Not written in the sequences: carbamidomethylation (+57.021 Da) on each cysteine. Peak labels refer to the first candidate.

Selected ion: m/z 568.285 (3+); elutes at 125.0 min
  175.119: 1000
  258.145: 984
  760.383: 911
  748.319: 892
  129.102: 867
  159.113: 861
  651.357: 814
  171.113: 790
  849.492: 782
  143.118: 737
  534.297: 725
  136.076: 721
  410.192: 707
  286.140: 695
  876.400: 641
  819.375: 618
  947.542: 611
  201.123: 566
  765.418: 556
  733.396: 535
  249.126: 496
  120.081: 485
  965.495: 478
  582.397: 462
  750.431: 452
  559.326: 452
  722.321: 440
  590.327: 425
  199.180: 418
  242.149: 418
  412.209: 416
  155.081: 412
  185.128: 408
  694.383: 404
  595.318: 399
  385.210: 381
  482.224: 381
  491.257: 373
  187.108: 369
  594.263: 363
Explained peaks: {"175.119": "y(1)", "594.263": "y(5)", "722.321": "y(7)", "819.375": "y(8)", "410.192": "y(8)^2", "876.400": "y(9)"}
Best match: AGAAGVMVGIGPGAACTSR (0.90)
PTMs: only the fixed ones | Molecular formula: C69H119N23O23S2 | Monoisotopic mass: 1701.8291 Da | Matched intensity: 16% | Bond coverage: 5 of 18 | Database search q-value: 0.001
Probably co-isolated: VAAEAVLSM(+15.99)TK [z=2] - b(2) 171.113, b(3) 242.149, y(4) 482.224, y(6) 694.383, y(7) 765.418, y(9) 965.495

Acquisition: Recorded for this sample: organism: Synechococcus; treatment: uninfected. The proteins were cleaved with trypsin. Mass spectrometer: Q Exactive. Fragmentation method: HCD.